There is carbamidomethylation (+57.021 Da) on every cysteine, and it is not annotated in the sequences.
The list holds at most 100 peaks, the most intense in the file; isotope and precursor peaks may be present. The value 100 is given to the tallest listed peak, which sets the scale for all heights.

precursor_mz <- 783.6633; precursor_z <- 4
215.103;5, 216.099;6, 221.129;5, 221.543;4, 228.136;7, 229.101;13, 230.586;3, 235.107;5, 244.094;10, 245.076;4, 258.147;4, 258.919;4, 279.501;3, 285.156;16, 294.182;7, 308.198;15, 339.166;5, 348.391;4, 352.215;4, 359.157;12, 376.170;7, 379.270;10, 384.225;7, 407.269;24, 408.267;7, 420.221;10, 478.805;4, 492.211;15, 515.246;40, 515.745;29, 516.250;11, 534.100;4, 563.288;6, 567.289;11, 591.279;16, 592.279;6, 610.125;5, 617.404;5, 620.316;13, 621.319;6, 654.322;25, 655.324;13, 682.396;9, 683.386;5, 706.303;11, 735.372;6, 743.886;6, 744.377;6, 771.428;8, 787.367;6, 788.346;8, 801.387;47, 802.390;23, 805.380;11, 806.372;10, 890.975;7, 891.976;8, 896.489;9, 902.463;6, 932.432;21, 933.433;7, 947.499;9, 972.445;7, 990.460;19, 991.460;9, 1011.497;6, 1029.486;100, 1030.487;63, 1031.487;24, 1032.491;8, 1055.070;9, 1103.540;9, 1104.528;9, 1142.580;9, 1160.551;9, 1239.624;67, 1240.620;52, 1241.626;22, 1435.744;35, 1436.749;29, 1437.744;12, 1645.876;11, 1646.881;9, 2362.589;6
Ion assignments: 420.221 -> y4, 567.289 -> y5 +F, 654.322 -> y6 +S, 801.387 -> y7 +F, 932.432 -> y8 +M, 1029.486 -> y9 +P, 515.246 -> y9 2+, 1142.580 -> y10 +L, 1239.624 -> y11 +P, 620.316 -> y11 2+, 1435.744 -> y13 +PV, 1645.876 -> y15 +PI, 492.211 -> b4, 591.279 -> b5 +V, 706.303 -> b6 +D, 805.380 -> b7 +V, 990.460 -> b9 +GQ, 1103.540 -> b10 +I, 1160.551 -> b11 +G, 787.367 -> b7-H2O, 788.346 -> b7-NH3, 972.445 -> b9-H2O, 221.129 -> a2, 563.288 -> a5, 215.103 -> internal-VD, 216.099 -> internal-TN, 228.136 -> internal-IN, 229.101 -> internal-PM, 235.107 -> internal-FS, 244.094 -> internal-NE, 285.156 -> internal-VGQ, 294.182 -> internal-PVP, 308.198 -> internal-PIP, 376.170 -> internal-PMF, 384.225 -> internal-GINV, 407.269 -> internal-VPIP, 617.404 -> internal-PIPVPL, 515.745 -> y9 2+ isotope, 516.250 -> y9 2+ 2nd isotope, 592.279 -> b5 isotope, 655.324 -> y6 isotope, 802.390 -> y7 isotope, 933.433 -> y8 isotope, 991.460 -> b9 isotope, 1030.487 -> y9 isotope, 1031.487 -> y9 2nd isotope, 1032.491 -> y9 3rd isotope, 1240.620 -> y11 isotope, 1241.626 -> y11 2nd isotope, 1436.749 -> y13 isotope, 1437.744 -> y13 2nd isotope, 1646.881 -> y15 isotope
ID: FTNEVDVGQIGINVPIPVPLPMFSFTGSR (0.99)
Mods: none; Elemental formula: C144H223N35O41S; Monoisotopic mass: 3130.6161 Da; Mass error: +2.5 ppm; Matched intensity: 83%; Precursor neutral mass: 3130.624 Da; Order not fixed by the main ion series: F1-E4, G8-Q9, I12-V14, P15-I16, P17-V18, T26-R29

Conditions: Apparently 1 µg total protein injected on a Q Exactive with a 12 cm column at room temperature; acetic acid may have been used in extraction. The enzyme used for digestion was trypsin. Fragmented by HCD.